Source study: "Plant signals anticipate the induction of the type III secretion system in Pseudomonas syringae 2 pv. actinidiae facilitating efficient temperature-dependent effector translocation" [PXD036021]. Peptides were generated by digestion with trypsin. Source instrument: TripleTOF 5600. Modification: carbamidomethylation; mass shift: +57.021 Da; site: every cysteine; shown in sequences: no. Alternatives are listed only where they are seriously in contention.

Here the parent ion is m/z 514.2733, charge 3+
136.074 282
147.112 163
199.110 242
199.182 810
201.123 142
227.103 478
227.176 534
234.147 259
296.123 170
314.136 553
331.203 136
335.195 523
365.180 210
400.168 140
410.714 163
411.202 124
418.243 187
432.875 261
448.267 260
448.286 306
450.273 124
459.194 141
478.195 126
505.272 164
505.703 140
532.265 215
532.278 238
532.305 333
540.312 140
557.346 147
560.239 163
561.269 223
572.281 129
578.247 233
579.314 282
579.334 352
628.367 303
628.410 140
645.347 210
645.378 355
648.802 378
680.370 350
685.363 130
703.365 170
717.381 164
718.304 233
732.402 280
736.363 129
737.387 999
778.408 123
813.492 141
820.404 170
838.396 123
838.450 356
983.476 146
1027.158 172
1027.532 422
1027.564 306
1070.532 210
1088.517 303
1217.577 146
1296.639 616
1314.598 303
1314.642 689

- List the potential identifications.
  LLPESYTGTMITSK
Reliability: 90%

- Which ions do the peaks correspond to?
  147.112 = y(1) | 234.147 = y(2) | 335.195 = y(3) | 579.314 = y(5) | 680.370 = y(6) | 737.387 = y(7) | 838.450 = y(8) | 1088.517 = y(10) | 1217.577 = y(11) | 1314.642 = y(12) | 227.176 = b(2) | 540.312 = b(5) | 703.365 = b(6) | 410.714 = y(8)-H2O²⁺ | 411.202 = y(8)-NH3²⁺ | 983.476 = y(9)-H2O | 1070.532 = y(10)-H2O | 1296.639 = y(12)-H2O | 648.802 = y(12)-H2O²⁺ | 685.363 = b(6)-H2O | 199.182 = a(2) | 199.110 = int. PE-CO | 227.103 = int. PE | 314.136 = int. PES | 578.247 = int. PESYT | 136.074 = Imm-Y

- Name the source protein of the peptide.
  Outer membrane porin, OprD family (GIV53_21015, A0A9Q4A7W2), residues 152 to 165; it is shared, with other genes numbering 2.

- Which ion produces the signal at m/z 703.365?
  It is b(6) at m/z 703.365: the first 6 residues (LLPESY), charge 1+.

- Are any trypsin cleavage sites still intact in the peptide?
  No missed sites.